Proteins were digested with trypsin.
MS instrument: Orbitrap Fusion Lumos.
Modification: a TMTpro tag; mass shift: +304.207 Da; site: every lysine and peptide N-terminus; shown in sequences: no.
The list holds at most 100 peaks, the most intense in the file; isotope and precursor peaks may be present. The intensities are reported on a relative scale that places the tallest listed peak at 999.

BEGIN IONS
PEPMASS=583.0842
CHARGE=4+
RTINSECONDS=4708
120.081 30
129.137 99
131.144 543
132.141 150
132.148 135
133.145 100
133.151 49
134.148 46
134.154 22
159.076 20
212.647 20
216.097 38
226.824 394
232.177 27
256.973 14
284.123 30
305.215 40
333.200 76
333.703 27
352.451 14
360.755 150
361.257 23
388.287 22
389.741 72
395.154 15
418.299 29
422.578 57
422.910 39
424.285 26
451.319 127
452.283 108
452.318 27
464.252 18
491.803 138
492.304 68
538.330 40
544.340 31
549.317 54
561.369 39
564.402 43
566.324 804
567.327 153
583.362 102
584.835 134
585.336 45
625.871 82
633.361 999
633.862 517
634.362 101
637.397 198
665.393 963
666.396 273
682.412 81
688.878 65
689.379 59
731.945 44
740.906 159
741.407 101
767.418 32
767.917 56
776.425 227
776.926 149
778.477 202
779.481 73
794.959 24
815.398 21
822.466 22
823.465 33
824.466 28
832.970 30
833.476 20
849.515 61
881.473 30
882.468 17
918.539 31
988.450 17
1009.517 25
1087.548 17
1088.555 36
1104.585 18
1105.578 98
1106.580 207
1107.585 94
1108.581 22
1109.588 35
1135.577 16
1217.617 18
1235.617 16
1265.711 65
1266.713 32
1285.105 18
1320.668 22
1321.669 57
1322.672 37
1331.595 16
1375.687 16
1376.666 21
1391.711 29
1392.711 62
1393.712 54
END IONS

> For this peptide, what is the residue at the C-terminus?
K = lysine.

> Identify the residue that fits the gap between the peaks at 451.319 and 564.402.
The separation is 113.083, consistent with leucine or isoleucine (L/I) at residue mass 113.084.

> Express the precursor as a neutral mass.
Result 2328.308 Da; calc: (m/z − 1.00728) × 4.

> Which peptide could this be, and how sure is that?
FNVLASQPADFDRIK 99%

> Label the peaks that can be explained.
mz,ion
633.36,y8^2
665.39,b3
566.32,b2
131.14,reporter ion
633.86,y8^2 iso1
666.40,b3 iso1
776.43,y11^2
778.48,b4
637.40,a3
740.91,y10^2
567.33,b2 iso1
360.76,y3^2
132.14,reporter ion
776.93,y11^2 iso1
491.80,y5^2
132.15,reporter ion
584.84,y7^2
451.32,y1
452.28,b1
634.36,y8^2 iso2
741.41,y10^2 iso1
133.15,reporter ion
129.14,reporter ion
779.48,b4 iso1
492.30,y5^2 iso1
688.88,y9-17^2
1265.71,y8
849.52,b5
689.38,y9-17^2 iso1
422.58,y8^3
767.92,y11-17^2
549.32,y6^2
133.15,reporter ion
134.15,reporter ion
585.34,y7^2 iso1
564.40,y2
305.22,cleaved tag
538.33,a2
422.91,y8^3 iso1
216.10,internal SQ
767.42,y11-18^2
1266.71,y8 iso1
918.54,b6-18
120.08,imm. F
832.97,y12^2
284.12,internal PAD
452.32,y1 iso1
424.29,a1
361.26,y3^2 iso1
134.15,reporter ion
159.08,internal AS
833.48,y12^2 iso1

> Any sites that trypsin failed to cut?
1: after R13.

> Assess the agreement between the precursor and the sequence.
theoretical_mz=583.0845; error=-0.4 ppm.

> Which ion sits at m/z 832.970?
The signal at m/z 832.970 corresponds to y12^2, namely the last 12 residues (LASQPADFDRIK), charge 2+.